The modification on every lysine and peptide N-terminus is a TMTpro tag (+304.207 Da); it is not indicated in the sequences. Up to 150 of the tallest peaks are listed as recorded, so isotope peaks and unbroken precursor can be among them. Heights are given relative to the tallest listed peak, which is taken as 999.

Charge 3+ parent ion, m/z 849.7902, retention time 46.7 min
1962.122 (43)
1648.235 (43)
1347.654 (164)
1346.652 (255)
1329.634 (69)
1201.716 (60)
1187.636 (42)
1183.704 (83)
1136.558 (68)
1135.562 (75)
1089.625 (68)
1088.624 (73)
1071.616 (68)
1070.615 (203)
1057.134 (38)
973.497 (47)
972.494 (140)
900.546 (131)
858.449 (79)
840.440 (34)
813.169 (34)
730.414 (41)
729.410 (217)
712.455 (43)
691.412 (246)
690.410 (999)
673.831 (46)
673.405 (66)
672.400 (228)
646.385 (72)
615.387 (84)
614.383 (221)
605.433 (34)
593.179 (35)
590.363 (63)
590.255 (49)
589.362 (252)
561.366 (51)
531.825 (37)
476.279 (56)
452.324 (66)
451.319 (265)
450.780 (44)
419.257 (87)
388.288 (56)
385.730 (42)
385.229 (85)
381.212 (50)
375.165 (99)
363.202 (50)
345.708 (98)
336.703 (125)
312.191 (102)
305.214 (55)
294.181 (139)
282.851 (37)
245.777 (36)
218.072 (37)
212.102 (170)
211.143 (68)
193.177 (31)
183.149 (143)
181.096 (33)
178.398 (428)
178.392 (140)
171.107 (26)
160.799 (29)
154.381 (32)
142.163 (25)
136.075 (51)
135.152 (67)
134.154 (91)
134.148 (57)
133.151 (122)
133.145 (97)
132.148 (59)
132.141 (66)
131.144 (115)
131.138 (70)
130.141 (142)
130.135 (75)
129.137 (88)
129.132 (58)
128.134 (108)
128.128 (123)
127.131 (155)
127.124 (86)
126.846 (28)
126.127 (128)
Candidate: NGLTPITSLPNYNEDYK
Conf.: 0.99
Precursor mass error: -1.0 ppm; Share of listed intensity explained: 79%; Bonds covered: 13 of 16; Protein match: 3-oxoacyl-[acyl-carrier-protein] synthase homolog (CEM1, P39525); Species: Saccharomyces cerevisiae; Neutral mass: 2546.349 Da
Identified fragments: 451.319: y1 +K, 614.383: y2 +Y, 729.410: y3 +D, 858.449: y4 +E, 972.494: y5 +N, 1135.562: y6 +Y, 1346.652: y8 +PN, 673.831: y8++, 419.257: b1 +N, 476.279: b2 +G, 589.362: b3 +L, 690.410: b4 +T, 900.546: b6 +PI, 1088.624: b8 +TS, 1201.716: b9 +L, 840.440: y4-H2O, 1329.634: y8-NH3, 672.400: b4-H2O, 1070.615: b8-H2O, 1183.704: b9-H2O, 561.366: a3, 183.149: int(PI-CO), 211.143: int(PI), 212.102: int(PN), 294.181: int(LTP-H2O), 312.191: int(LTP), 375.165: int(PNY), 136.075: immonium Y, 305.214: tag ion, 126.127: tag reporter, 127.124: tag reporter, 127.131: tag reporter, 128.128: tag reporter, 128.134: tag reporter, 129.132: tag reporter, 129.137: tag reporter, 130.135: tag reporter, 130.141: tag reporter, 131.138: tag reporter, 131.144: tag reporter, 132.141: tag reporter, 132.148: tag reporter, 133.145: tag reporter, 133.151: tag reporter, 134.148: tag reporter, 134.154: tag reporter, 135.152: tag reporter, 452.324: y1 iso1, 590.363: b3 iso1, 615.387: y2 iso1, 673.405: b4-H2O iso1, 691.412: b4 iso1, 730.414: y3 iso1, 973.497: y5 iso1, 1071.616: b8-H2O iso1, 1089.625: b8 iso1, 1136.558: y6 iso1, 1347.654: y8 iso1

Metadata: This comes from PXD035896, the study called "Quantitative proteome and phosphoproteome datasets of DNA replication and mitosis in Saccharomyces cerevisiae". Sample source (organism): Saccharomyces cerevisiae. The study profiles proteome and phosphoproteome changes during S-phase progression and mitotic arrest in budding yeast. Triplicate cultures were synchronized in G1 with alpha factor and released into fresh medium (harvested at 30 and 40 min, early and late S-phase) or into nocodazole (harvested at 90 min, mitotic arrest). Samples were multiplexed with TMT isobaric tags. Recorded for this sample: strain: W303; material: cells; genotype: wild type; medium: YEPD (yeast extract, peptone, glucose); method: TMT isobaric labelling. enzyme=trypsin. Fragmentation was done with HCD.